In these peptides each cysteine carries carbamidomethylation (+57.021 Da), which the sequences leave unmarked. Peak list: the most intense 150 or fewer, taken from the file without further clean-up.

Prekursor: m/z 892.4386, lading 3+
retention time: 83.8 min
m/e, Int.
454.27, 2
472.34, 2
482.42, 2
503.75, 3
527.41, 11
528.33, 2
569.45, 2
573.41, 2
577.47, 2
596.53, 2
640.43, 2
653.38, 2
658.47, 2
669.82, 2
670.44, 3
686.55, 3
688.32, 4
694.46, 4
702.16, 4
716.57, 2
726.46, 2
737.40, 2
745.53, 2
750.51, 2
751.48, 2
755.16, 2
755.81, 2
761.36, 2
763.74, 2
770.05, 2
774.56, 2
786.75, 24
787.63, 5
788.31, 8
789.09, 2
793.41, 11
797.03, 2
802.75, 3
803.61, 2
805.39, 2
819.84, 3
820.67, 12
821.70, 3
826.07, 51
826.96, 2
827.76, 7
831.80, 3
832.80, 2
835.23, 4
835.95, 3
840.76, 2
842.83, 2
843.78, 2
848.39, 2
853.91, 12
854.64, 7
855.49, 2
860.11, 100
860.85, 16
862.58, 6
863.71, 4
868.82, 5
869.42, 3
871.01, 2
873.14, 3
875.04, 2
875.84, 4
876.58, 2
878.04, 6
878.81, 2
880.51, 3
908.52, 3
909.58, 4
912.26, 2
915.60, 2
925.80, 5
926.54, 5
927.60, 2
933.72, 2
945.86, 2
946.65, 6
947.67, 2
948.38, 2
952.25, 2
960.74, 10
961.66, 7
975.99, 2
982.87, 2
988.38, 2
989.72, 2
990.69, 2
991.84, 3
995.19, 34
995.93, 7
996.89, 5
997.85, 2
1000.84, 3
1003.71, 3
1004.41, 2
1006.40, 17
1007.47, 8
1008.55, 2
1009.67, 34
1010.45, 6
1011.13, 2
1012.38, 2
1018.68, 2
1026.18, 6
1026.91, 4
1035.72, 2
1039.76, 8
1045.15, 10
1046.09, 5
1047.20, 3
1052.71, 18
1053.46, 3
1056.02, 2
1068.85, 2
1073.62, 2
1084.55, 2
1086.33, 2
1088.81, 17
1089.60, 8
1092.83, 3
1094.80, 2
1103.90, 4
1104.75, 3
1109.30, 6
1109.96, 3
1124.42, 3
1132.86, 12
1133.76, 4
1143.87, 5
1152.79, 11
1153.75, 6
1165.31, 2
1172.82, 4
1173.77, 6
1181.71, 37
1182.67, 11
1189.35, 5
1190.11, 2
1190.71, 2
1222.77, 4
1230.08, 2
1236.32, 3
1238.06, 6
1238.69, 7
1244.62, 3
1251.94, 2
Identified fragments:
y5+: 527.41
y9+: 1006.40
y18++: 1009.67
y19++ +A: 1045.15
y20++ +S: 1088.81
y21++ +E: 1152.79
y22++ +G: 1181.71
y22+++: 788.31
y23+++ +L: 826.07
y9-H3PO4+: 908.52
y22-H3PO4++: 1132.86
b16-H3PO4++: 786.75
y18-H3PO4++ or y17++: 960.74
prec-H3PO4+++: 860.11
y5+ isotope: 528.33
y9+ isotope: 1007.47
Possible peptides:
  SLLGESAPALHLNKGT(+79.97)PSQS(+79.97)PVVGR, strong
  SLLGESAPALHLNKGT(+79.97)PS(+79.97)QSPVVGR, very weak
Formula: C109H185N33O41P2
Monoisotopic mass: 2674.2881 Da
Precursor mass error: +2.2 ppm
Bond coverage: 8 of 24
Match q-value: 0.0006
Protein match: Arf-GAP domain and FG repeat-containing protein 1 (Agfg1, Q8K2K6)
Neutral mass: 2674.294 Da

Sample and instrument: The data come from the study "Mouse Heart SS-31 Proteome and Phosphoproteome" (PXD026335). Sampled organism(s): Mus musculus. Hearts ground in liquid nitrogen, lysed in 8 M urea, reduced, alkylated and trypsin-digested, then desalted on tC18. Phosphopeptides enriched by Fe-IMAC; nanoLC C18 90 min gradient on an Orbitrap Velos, top-20 CID data-dependent acquisition. Conditions of this sample: material: heart; extract: phosphopeptide enrichment (Fe-IMAC); method: LTQ Orbitrap Velos, CID ion trap MS/MS. The proteins underwent trypsin digestion. The method of fragmentation was CID. Fragment tolerance: 0.5 m/z.